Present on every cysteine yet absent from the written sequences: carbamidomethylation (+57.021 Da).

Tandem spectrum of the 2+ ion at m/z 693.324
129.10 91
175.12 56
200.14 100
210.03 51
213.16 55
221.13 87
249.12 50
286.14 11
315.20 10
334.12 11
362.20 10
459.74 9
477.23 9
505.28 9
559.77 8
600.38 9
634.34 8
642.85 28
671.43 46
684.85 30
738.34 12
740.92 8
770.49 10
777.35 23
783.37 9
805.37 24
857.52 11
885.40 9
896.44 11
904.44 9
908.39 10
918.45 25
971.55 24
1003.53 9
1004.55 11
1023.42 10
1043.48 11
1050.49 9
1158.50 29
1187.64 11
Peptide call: NLDGTFNFDTNK 0.99
Modified residues: none
Explained intensity: 28%
Protein match: Dipeptidyl peptidase 3 (dpt-1, G5ECW7)
Organism: Caenorhabditis elegans
Residues the ladder does not order: N1-L2, G4-T5, N7-F8, T10-K12
Annotation:
200.14	a2
129.10	y1-H2O
1158.50	y10
738.34	y6
1043.48	y9
362.20	y3
885.40	y7
477.23	y4

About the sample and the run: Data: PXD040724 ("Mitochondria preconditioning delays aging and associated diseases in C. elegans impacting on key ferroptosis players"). Sample species: Caenorhabditis elegans. The study asks whether mild iron depletion, through frataxin silencing or the iron chelator bipyridine, protects C. elegans against hypoxia-, age- and proteotoxicity-induced neuromuscular decline, possibly by counteracting ferroptosis. Proteomics of worm lysates was used to examine the mechanism. Recorded for this sample: material: whole worms; extract: tryptic digest of worm lysate. Proteolysis: trypsin. Mass spectrometer: Q Exactive.